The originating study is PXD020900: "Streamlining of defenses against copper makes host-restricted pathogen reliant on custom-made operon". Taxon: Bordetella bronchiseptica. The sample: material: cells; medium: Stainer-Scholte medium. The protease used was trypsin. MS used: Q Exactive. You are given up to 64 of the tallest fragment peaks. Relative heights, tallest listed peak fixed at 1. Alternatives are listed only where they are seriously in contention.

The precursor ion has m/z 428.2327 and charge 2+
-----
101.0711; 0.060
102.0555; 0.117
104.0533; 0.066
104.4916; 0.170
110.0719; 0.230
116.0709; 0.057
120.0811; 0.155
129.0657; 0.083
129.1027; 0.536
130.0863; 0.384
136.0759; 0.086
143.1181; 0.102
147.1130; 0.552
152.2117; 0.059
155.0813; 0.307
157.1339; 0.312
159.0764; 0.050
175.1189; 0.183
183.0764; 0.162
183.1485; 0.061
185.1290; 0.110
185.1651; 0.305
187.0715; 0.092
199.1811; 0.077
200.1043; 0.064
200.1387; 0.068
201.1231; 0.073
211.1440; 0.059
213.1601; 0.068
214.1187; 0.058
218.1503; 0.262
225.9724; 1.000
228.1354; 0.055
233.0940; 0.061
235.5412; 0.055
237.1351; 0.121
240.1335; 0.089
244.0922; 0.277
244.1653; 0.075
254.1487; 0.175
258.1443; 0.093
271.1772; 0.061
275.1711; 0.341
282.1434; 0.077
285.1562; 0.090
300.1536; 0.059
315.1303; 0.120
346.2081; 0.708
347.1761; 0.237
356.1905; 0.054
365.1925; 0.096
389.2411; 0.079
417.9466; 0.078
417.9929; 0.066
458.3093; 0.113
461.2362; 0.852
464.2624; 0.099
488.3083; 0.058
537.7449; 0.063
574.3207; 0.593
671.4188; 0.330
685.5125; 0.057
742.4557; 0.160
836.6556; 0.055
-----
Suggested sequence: (pyro)-QAVLDAGAK
Conf.: firm
PTMs: cyclisation to pyroglutamate on the N-terminus
Formula: C37H62N10O13
Intensity explained: 56%
Backbone bonds with an ion: 7 of 8
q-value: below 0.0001
Species: Bordetella bronchiseptica
Residues whose order the peaks leave open: Q1-A2
Assignments: 101.0711 (imm. Q), 129.0657 (int. AG), 129.1027 (y1-H2O), 130.0863 (y1-NH3), 147.1130 (y1), 155.0813 (a2), 159.0764 (int. DA-CO), 183.0764 (b2), 185.1651 (int. VL-CO), 187.0715 (int. DA), 200.1043 (int. AGA), 200.1387 (y2-H2O), 201.1231 (y2-NH3), 213.1601 (int. VL), 218.1503 (y2), 244.0922 (int. DAG), 254.1487 (a3), 258.1443 (y3-NH3), 275.1711 (y3), 282.1434 (b3), 300.1536 (int. LDA), 315.1303 (int. DAGA), 346.2081 (y4), 461.2362 (y5), 574.3207 (y6)